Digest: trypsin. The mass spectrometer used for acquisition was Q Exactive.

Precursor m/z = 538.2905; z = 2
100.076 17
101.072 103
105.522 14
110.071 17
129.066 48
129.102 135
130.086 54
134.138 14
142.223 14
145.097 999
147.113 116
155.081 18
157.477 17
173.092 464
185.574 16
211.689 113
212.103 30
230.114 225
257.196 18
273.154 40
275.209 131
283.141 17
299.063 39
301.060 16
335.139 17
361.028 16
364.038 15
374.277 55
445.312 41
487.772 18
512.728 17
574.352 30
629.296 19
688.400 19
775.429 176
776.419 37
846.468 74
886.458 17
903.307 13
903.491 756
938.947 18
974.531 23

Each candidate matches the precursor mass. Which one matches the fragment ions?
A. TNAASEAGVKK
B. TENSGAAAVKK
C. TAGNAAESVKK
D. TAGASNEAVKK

Answer: D, TAGASNEAVKK.

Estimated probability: 99%
Peaks accounted for:
- 101.072: internal AG-CO
- 129.066: internal AG
- 129.102: y1-H2O
- 130.086: y1-NH3
- 145.097: a2
- 147.113: y1
- 155.081: b2-H2O
- 173.092: b2
- 212.103: b3-H2O
- 230.114: b3
- 257.196: y2-H2O
- 275.209: y2
- 283.141: b4-H2O
- 374.277: y3
- 445.312: y4
- 487.772: y10++
- 574.352: y5
- 688.400: y6
- 775.429: y7
- 846.468: y8
- 886.458: y9-NH3
- 903.491: y9
- 974.531: y10